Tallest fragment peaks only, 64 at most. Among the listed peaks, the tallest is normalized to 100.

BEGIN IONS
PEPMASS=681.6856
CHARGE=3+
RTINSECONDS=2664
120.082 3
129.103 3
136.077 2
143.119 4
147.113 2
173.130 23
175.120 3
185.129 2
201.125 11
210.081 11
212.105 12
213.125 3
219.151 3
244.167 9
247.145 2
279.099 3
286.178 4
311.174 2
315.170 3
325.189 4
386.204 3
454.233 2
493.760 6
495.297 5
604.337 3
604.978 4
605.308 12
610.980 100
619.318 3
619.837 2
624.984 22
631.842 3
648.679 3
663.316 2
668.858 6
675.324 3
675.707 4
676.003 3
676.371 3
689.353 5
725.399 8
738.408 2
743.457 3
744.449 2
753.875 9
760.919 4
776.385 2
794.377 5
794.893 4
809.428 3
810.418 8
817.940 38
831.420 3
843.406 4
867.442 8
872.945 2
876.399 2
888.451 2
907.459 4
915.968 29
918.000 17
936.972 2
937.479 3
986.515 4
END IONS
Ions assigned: y1+ +K 147.113, y2+ +P 244.167, y11++ 631.842, y12++ +D 689.353, y13++ +E 753.875, y14++ +I 810.418, y15++ +N 867.442, y16++ +P 915.968, y16+++ 610.980, y17+++ +I 648.679, b2+ +(+42.01)-GI 213.125, y1-H2O+ 129.103, y16-NH3++ 907.459, a2+ 185.129
Possible peptides:
1. (+42.01)-GIPNIEDAENWHGKPVPK (confidence 90%)
Elemental formula: C92H139N25O28 | Monoisotopic mass: 2042.0221 Da | Error: +6.3 ppm | Bond coverage: 9 of 17 | Precursor neutral mass: 2042.035 Da | Order not shown by the fragments: A8-V16

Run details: The sample analysed here came from Homo sapiens. Proteolysis: trypsin. The fragmentation method was HCD.